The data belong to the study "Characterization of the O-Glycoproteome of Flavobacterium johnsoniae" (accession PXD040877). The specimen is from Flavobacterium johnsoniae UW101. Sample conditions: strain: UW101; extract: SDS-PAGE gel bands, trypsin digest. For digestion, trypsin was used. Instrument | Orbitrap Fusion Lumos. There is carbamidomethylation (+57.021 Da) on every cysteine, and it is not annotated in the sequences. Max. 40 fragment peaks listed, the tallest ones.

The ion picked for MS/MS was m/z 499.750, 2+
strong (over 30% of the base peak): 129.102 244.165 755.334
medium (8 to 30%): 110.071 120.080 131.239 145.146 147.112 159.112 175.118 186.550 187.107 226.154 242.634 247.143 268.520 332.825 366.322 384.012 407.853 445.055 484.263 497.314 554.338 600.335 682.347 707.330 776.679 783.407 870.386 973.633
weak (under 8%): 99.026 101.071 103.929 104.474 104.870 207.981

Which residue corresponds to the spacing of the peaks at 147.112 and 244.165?
For a gap of 97.053, the match is proline (P), with residue mass 97.053.

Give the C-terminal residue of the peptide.
Residue: lysine (K).

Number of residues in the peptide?
Number of residues: 8.

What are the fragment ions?
147.112 (y1 +K); 244.165 (y2 +P); 707.330 (y6); 870.386 (y7 +Y); 755.334 (b6); 129.102 (y1-18); 226.154 (y2-18); 120.080 (imm(F))

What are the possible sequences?
KYFNSDPK (0.98)